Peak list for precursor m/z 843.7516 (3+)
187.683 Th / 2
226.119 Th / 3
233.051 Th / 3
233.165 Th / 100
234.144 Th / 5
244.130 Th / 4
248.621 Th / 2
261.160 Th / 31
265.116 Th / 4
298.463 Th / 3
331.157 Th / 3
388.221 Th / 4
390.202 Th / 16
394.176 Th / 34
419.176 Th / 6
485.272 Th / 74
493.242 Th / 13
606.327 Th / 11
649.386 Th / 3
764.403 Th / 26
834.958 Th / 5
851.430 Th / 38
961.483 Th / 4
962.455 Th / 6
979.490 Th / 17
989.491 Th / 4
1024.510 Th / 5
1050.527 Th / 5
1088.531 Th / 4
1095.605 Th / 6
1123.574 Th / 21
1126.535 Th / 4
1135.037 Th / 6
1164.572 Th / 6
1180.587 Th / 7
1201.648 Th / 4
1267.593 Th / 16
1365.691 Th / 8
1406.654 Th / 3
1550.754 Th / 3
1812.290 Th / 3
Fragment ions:
mz,ion
233.165,a2
851.430,y8
394.176,y3
261.160,b2
764.403,y7
1123.574,b9
979.490,y9
390.202,b3
493.242,y4
606.327,y5
1365.691,b12
1180.587,b10
1135.037,y21(2+)
962.455,b18(2+)
1164.572,y11
1050.527,y10
234.144,y2
1024.510,b8
1126.535,y21-NH3(2+)
265.116,internal YT
961.483,y9-H2O
1406.654,y14
1550.754,b14
Potential peptides:
1. FIEYTDRVVGGQNAQSGTLVC(+57.02)SK (0.99)
Modifications: carbamidomethylation on C21; Calculated monoisotopic mass: 2528.2329 Da; Precursor error: +0.0 ppm; Cleavages seen: 14 of 22; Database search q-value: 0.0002; Protein: Uncharacterized protein (NVIE_002260, A0A060HLH5); Position in protein: 13-35; Order not fixed by the main ion series: F1-I2, Y4-V8, G11-Q12, G17-T18, S22-K23

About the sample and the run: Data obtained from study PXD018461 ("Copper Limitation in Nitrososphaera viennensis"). The material is from Nitrososphaera viennensis EN76. The peptides come from proteins digested with trypsin. Instrument of acquisition: Q Exactive Plus. Fragment m/z values are singly charged equivalents where a charge could be assigned, and as recorded otherwise.